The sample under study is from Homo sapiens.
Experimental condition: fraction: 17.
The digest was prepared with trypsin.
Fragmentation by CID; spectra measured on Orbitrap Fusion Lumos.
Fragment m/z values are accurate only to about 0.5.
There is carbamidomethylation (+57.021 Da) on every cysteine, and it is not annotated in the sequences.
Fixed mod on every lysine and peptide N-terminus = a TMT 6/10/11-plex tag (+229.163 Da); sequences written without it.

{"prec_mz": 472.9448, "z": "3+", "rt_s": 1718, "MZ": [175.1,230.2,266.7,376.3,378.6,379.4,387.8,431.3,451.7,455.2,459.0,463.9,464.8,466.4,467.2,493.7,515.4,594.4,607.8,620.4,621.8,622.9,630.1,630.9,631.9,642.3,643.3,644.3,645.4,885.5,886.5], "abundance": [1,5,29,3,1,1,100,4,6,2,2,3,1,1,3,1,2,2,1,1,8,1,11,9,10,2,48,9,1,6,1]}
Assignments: 266.7: y2++; 387.8: y4++; 431.3: b2; 467.2: parent-H2O+++; 515.4: y2-NH3; 621.8: b7++; 643.3: b4; 644.3: b4 M+1; 885.5: b6; 886.5: b6 M+1
Potential peptides:
1. SNPDLEKR, 99%
Modified residues: only the fixed ones
Mass error: -0.9 ppm
Intensity explained: 76%
Backbone bonds with an ion: 4 of 7
Taxon: Homo sapiens
Neutral mass: 1415.813 Da